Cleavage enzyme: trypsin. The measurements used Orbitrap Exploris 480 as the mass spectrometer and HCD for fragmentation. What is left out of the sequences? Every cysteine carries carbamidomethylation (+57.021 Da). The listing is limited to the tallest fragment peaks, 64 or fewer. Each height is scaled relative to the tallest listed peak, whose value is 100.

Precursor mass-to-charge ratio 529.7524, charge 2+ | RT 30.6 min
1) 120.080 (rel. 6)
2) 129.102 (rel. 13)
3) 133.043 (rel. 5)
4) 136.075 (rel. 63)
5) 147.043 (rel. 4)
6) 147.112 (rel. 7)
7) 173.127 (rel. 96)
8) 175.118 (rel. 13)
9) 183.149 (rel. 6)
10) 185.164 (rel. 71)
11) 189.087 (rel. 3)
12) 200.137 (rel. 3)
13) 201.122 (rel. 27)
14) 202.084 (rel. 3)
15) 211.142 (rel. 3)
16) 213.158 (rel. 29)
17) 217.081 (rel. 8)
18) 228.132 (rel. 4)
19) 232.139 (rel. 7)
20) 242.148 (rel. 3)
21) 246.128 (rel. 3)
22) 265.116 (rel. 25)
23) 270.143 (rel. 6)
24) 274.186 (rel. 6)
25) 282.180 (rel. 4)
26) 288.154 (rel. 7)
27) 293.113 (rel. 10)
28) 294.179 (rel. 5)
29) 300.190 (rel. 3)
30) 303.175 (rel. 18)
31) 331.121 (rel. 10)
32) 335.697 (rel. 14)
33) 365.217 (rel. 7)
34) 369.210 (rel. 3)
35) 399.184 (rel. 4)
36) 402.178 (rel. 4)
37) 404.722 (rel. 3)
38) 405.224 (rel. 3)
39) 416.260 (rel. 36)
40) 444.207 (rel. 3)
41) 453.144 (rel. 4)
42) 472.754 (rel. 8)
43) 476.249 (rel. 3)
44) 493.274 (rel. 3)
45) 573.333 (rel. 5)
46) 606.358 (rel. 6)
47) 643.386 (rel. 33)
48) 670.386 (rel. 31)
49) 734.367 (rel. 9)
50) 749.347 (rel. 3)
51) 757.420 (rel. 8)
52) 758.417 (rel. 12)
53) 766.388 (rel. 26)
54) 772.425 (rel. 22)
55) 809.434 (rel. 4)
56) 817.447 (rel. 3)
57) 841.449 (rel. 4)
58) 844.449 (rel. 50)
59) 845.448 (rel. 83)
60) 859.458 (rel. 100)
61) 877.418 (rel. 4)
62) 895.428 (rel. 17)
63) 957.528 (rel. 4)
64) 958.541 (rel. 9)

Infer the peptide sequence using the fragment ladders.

The precursor, m/z 529.7524 with charge state 2+, has neutral mass 1057.490 Da.

y ladder as read from the C-terminus, with water plus a proton (19.018) as the base:
y1 147.112: +128.094 = K
y2 294.179: +147.067 = F
y3 365.217: +71.038 = A
y4 493.274: +128.057 = Q
y5 606.358: +113.084 = L/I
y6 766.388: +160.030 = C(+57.02)
y7 895.428: +129.040 = E
MH+ exceeds the last y ion by 163.07, corresponding to Y

From a start of one proton (1.007), the b ions read from the N-terminal end:
b2 293.113: +292.106 = a gap, perhaps E + Y
b3 453.144: +160.031 = C(+57.02)

The matched peptide is YECLQAFK, calculated mass 1057.490 Da. Caveat: nothing in these steps tells L from I.

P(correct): 0.99
Labelled peaks: 147.112 y1+, 294.179 y2+, 365.217 y3+, 493.274 y4+, 606.358 y5+, 766.388 y6+, 895.428 y7+, 293.113 b2+, 453.144 b3+, 129.102 y1-H2O+, 476.249 y4-NH3+, 877.418 y7-H2O+, 265.116 a2+, 120.080 imm. F, 133.043 imm. C(cam), 136.075 imm. Y